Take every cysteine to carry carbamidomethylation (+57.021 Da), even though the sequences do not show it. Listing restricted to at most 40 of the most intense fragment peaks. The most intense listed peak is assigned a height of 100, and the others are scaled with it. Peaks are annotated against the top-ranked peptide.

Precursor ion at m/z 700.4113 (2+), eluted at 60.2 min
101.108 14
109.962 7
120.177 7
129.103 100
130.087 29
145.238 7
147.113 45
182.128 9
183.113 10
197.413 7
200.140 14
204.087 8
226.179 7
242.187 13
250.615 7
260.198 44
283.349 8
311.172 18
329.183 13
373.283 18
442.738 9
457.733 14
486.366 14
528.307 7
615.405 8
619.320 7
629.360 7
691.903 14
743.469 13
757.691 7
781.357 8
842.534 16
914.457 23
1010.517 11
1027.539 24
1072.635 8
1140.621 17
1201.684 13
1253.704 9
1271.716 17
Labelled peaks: 101.108 a1 | 129.103 y1-H2O | 130.087 y1-NH3 | 147.113 y1 | 182.128 b2-H2O | 183.113 b2-NH3 | 200.140 b2 | 242.187 y2-H2O | 260.198 y2 | 311.172 b3-H2O | 329.183 b3 | 373.283 y3 | 457.733 b8++ | 486.366 y4 | 615.405 y5 | 691.903 precursor-NH3++ | 743.469 y6 | 842.534 y7 | 914.457 b8 | 1010.517 b9-NH3 | 1027.539 b9 | 1140.621 b10 | 1253.704 b11 | 1271.716 y11
Candidate peptides: {"KAETQVQELLLK": 0.99}
Modifications: none | Molecular formula: C62H110N16O20 | Monoisotopic mass: 1398.8082 Da | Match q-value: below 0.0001 | Taxon: Dicentrarchus labrax

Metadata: The sample material stems from Dicentrarchus labrax. Conditions of this sample: material: liver; time: 85 days of feeding. The digestion used trypsin. MS instrument: Q Exactive.